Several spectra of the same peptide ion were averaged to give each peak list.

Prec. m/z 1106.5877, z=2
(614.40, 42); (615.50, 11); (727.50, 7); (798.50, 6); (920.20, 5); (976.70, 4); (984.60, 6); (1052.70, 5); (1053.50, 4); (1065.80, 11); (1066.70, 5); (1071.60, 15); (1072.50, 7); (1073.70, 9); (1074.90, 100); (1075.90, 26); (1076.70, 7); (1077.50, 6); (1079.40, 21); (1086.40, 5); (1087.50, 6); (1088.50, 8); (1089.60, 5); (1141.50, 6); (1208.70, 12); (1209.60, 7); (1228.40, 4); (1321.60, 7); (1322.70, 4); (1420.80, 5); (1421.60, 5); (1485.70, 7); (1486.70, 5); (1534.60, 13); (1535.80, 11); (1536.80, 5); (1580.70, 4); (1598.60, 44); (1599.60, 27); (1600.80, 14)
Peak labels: 614.40 is y6+, 727.50 is y7+ +I, 798.50 is y8+ +A, 984.60 is y9+ +W, 1071.60 is y10+ +S, 1208.70 is y11+ +H, 1420.80 is y13+ +VL, 920.20 is y17++, 976.70 is y18++ +I, 1141.50 is b10+, 1485.70 is b13+ +SWA, 1598.60 is b14+ +I, 1580.70 is b14-H2O+, 615.50 is y6+ isotope, 1072.50 is y10+ isotope, 1209.60 is y11+ isotope, 1486.70 is b13+ isotope, 1599.60 is b14+ isotope
Best candidate: M(+15.99)LISSEDVLHSWAIPSLGLK (0.99)
PTMs: oxidation on M1 | Bond coverage: 9 of 19

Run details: Material from Rattus norvegicus was analysed. Fragmentation mode: CID. Fragment m/z values are accurate only to about 0.5.